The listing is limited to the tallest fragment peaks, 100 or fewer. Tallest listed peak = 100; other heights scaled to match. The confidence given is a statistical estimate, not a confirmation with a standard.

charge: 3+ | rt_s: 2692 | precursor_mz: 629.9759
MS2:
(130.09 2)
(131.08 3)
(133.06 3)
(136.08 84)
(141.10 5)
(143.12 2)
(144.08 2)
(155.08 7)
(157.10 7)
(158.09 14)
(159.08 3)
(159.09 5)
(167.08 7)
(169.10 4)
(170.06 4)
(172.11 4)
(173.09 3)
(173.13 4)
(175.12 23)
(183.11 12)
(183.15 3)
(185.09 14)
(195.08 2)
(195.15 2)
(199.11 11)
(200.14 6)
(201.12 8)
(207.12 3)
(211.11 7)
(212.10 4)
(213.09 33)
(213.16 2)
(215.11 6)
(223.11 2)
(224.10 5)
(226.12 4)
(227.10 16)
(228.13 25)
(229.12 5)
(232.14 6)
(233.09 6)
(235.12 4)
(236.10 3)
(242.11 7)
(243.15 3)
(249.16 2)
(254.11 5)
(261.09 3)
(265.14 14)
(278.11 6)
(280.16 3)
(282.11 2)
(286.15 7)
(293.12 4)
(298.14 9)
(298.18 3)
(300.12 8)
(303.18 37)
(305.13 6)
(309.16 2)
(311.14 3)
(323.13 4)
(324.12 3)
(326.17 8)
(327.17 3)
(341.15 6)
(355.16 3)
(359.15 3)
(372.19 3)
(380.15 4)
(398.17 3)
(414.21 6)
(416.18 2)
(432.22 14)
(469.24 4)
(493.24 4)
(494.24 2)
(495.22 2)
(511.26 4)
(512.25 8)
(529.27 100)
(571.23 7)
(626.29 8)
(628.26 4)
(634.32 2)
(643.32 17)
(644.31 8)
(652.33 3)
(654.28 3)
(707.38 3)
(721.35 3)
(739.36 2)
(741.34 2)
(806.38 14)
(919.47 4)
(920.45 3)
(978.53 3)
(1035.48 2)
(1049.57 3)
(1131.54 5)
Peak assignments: y(1) (175.12); y(2) (232.14); y(3) (303.18); y(4) (432.22); y(5) (529.27); y(5)++ (265.14); y(6) (643.32); y(7) (806.38); y(8) (919.47); y(10) (1131.54); b(2) (229.12); y(1)-NH3 (158.09); y(2)-NH3 (215.11); y(3)-NH3 (286.15); y(4)-H2O (414.21); y(5)-H2O (511.26); y(5)-NH3 (512.25); y(6)-NH3 (626.29); b(2)-H2O (211.11); b(7)-H2O (652.33); b(8)-H2O (739.36); a(2) (201.12); internal-GP (155.08); internal-PS-CO (157.10); internal-PS-H2O (167.08); internal-PS (185.09); internal-PE-CO (199.11); internal-NP (212.10); internal-PD (213.09); internal-GPS-H2O (224.10); internal-PE (227.10); internal-GPS (242.11); internal-YN (278.11); internal-SPD-H2O (282.11); internal-PEA (298.14); internal-SPD (300.12); internal-NPE-H2O (323.13); internal-PDI (326.17); internal-NPE (341.15); internal-PEAG (355.16); internal-PSSS (359.15); internal-PSSSPD (571.23); Imm-Y (136.08)
Top hit: LN(deam)IGPSSSPDIYNPEAGR, 50%

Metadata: Peptides were produced with trypsin as the protease. Frag. method: HCD.